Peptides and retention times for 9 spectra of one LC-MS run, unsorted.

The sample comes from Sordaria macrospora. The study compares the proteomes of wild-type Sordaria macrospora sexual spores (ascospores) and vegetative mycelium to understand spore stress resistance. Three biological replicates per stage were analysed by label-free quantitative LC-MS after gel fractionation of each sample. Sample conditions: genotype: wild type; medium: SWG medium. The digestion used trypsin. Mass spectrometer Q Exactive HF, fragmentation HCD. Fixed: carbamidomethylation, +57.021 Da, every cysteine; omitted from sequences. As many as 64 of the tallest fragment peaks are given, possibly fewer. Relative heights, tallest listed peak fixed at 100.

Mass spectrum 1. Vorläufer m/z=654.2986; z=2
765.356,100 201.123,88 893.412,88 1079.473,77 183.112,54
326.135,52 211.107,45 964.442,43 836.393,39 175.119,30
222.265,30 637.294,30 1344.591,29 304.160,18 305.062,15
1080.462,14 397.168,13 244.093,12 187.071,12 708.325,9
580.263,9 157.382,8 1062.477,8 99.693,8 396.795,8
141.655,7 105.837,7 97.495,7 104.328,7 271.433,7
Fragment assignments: y1 175.119, y2 304.160, y4 580.263, y5 637.294, y6 708.325, y7 765.356, y8 836.393, y9 893.412, y10 964.442, y11 1079.473, b2-18 211.107, b3-18 326.135, b4-18 397.168, a2 201.123, int(DA) 187.071, int(DAG) 244.093
Likeliest peptide: EVDAGAGAGFEER [99%]
tR = 25.7 min

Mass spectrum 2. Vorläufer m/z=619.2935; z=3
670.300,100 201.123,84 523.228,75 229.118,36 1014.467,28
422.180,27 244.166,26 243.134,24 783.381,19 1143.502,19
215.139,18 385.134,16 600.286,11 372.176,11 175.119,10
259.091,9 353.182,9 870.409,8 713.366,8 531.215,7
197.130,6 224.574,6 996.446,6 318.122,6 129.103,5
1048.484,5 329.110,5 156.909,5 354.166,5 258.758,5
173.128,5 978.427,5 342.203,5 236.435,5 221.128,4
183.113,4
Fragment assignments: y1 175.119, y3 422.180, y4 523.228, y5 670.300, y6 783.381, y7 870.409, y9 1014.467, y10 1143.502, b2 229.118, b3 342.203, b5 600.286, b6 713.366, y2-17 318.122, y9-18 996.446, a2 201.123, int(LE-28) 215.139, int(LE) 243.134, int(EE) 259.091, int(LEE-18) 354.166, int(LEE) 372.176
Likeliest peptide: DLLEEIEGSSLFTSCR [99%]
tR = 87.3 min

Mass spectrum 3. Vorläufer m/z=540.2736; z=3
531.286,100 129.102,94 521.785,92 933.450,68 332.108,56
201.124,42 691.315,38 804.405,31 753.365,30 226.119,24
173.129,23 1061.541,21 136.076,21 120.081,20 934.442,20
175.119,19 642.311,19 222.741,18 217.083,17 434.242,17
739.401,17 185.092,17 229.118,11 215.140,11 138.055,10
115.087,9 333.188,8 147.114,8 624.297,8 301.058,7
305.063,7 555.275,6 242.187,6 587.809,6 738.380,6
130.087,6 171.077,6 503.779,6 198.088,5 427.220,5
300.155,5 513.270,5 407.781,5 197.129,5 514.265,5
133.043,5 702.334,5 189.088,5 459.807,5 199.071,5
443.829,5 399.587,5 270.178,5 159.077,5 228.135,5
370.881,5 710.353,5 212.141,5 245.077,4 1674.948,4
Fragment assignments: y1 175.119, y3 333.188, y4 434.242, y5 531.286, y6 691.315, y7 804.405, y8 933.450, y9 1061.541, y10^2 587.809, y13^2 753.365, b2 201.124, y5-18 513.270, y5-17 514.265, a2 173.129, int(TG) 159.077, int(SE-28) 189.088, int(SE-18) 199.071, int(SE) 217.083, int(DL) 229.118, int(LK) 242.187, int(ED) 245.077, int(SED) 332.108, C(cam) immonium 133.043
Likeliest peptide: ISEDLKELCPTGTR [99%]
tR = 32.2 min

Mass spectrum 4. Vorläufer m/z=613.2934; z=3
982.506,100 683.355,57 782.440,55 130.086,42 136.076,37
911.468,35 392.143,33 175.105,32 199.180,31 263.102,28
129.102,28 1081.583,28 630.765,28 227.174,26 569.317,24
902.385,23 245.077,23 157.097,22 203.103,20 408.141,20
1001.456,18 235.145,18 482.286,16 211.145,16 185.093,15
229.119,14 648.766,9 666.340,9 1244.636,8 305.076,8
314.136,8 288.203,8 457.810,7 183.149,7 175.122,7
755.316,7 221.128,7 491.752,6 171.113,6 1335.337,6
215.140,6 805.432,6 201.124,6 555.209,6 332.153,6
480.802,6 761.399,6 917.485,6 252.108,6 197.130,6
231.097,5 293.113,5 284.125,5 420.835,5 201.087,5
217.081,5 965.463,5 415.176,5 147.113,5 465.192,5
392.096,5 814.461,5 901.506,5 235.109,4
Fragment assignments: y1 175.122, y2 288.203, y4 482.286, y5 569.317, y6 683.355, y7 782.440, y8 911.468, y9 982.506, y9^2 491.752, y10 1081.583, y11 1244.636, b2 203.103, b4 465.192, y6-17 666.340, y9-17 965.463, b2-18 185.093, a2 175.105, int(VA) 171.113, int(AE) 201.087, int(EV-28) 201.124, int(DE-28) 217.081, int(EV) 229.119, int(FD-28) 235.109, int(DE) 245.077, int(FD) 263.102, int(EY) 293.113, int(FDE) 392.143, int(DEY) 408.141, int(FDEY) 555.209, Y immonium 136.076
Likeliest peptide: TTFDEYVAEVNSGHLR [99%]
tR = 51.9 min

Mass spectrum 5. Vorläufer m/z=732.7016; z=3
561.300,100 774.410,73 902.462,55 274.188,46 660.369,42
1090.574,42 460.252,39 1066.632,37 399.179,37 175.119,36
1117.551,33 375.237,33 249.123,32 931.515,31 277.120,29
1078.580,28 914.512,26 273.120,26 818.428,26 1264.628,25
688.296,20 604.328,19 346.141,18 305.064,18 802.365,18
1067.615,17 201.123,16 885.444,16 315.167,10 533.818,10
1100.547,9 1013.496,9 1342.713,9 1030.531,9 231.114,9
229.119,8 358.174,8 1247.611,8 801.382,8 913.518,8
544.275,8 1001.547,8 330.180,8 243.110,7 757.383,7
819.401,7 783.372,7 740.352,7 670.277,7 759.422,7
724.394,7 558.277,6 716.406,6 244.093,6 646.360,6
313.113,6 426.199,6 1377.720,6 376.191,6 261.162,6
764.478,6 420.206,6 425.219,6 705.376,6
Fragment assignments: y1 175.119, y2 274.188, y4 460.252, y5 561.300, y6 660.369, y7 774.410, y8 902.462, y9 1030.531, y10 1117.551, y11 1264.628, y12 1377.720, b2 277.120, b3 376.191, b7 819.401, y5-17 544.275, y7-17 757.383, y8-17 885.444, y9-17 1013.496, y10-17 1100.547, y11-17 1247.611, b3-18 358.174, b6-18 688.296, b7-18 801.382, b7-17 802.365, a2 249.123, int(SI) 201.123, int(VE) 229.119, int(QN) 243.110, int(EN) 244.093, int(IF) 261.162, int(NSI) 315.167
Likeliest peptide: EFVENSIIFSQQNVTGEVR [99%]
tR = 65.1 min

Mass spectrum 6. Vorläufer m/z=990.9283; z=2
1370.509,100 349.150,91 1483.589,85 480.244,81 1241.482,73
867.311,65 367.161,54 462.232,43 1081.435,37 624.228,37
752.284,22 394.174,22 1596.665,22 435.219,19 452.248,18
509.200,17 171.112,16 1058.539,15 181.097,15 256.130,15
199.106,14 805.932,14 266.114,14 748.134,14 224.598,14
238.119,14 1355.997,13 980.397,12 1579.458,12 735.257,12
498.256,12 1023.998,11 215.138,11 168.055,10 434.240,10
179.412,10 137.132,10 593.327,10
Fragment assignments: y3 394.174, y4 509.200, y5 624.228, y6 752.284, y7 867.311, y8 980.397, y9 1081.435, y10 1241.482, y11 1370.509, y12 1483.589, y13 1596.665, b5 498.256, y6-17 735.257, b3-18 266.114, b4-18 367.161, b5-18 480.244, b6-18 593.327, a3 256.130, int(PT-28) 171.112, int(PT-18) 181.097, int(PT) 199.106, int(TL) 215.138
Likeliest peptide: EGPTLIECTIDQDDCSK [99%]
tR = 48.8 min

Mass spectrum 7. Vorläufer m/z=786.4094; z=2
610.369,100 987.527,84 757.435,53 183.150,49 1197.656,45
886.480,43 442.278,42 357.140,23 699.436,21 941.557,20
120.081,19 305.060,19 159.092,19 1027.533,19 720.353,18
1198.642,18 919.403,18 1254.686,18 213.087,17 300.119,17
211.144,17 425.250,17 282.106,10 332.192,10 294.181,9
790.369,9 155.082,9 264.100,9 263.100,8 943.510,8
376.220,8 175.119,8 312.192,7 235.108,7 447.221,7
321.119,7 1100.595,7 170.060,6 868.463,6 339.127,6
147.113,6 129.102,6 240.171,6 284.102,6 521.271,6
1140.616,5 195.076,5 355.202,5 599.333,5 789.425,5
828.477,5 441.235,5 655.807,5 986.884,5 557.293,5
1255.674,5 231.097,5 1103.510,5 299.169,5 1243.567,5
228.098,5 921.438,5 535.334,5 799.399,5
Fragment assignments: y1 175.119, y4 442.278, y6 610.369, y7 757.435, y8 886.480, y9 987.527, y11 1197.656, y11^2 599.333, y12 1254.686, b2 231.097, y4-17 425.250, y8-18 868.463, b2-18 213.087, b3-18 300.119, b4-18 357.140, int(GP) 155.082, int(PI-28) 183.150, int(PI) 211.144, int(PIT-18) 294.181, int(PIT) 312.192, int(PITE) 441.235, F immonium 120.081
Likeliest peptide: [+42.0106]-STSGPITEFPAPGLR [99%]
tR = 73.7 min

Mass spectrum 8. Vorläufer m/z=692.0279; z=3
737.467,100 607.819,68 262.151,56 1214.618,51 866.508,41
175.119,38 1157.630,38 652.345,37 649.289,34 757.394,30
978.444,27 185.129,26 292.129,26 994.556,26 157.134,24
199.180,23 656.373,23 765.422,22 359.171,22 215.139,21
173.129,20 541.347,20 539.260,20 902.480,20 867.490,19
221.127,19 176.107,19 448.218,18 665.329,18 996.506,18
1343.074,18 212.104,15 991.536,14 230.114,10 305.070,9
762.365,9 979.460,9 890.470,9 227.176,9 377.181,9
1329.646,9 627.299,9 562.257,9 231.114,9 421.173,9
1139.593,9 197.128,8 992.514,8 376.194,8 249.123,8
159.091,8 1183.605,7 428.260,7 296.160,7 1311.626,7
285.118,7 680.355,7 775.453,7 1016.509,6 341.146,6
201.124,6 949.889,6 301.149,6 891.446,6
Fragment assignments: y1 175.119, y3 376.194, y4 539.260, y5 652.345, y6 765.422, y7 902.480, y8 1016.509, y10 1214.618, y10^2 607.819, y11 1329.646, y11^2 665.329, y13^2 757.394, b2 249.123, b3 377.181, b4 448.218, y11-18 1311.626, b2-18 231.114, b3-18 359.171, a2 221.127, int(TQA) 301.149
Likeliest peptide: FTQAIALDPTNHILYSNR [99%]
tR = 54.1 min

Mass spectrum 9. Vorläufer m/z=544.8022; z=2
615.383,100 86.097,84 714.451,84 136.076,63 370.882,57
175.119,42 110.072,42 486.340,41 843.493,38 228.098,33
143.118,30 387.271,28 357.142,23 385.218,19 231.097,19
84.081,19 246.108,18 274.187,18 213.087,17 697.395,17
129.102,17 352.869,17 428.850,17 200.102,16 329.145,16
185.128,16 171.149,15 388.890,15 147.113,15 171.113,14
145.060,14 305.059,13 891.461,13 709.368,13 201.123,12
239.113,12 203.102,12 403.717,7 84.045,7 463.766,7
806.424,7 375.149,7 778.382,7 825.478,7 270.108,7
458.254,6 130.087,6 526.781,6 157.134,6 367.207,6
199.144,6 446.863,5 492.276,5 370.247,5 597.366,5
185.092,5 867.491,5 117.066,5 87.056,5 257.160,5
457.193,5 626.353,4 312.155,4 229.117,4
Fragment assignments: y1 175.119, y2 274.187, y3 387.271, y4 486.340, y5 615.383, y6 714.451, y7 843.493, b2 145.060, b3 246.108, b4 375.149, y2-17 257.160, y3-17 370.247, y5-18 597.366, y7-18 825.478, y8-18^2 463.766, y9-18^2 492.276, b3-18 228.098, b4-18 357.142, a2 117.066, int(EV-28) 201.123, int(TE-28) 203.102, int(TE-18) 213.087, int(EV) 229.117, int(TE) 231.097, E-18 immonium 84.045, L/I immonium 86.097
Likeliest peptide: SGTEVEVLVR [99%]
tR = 33.1 min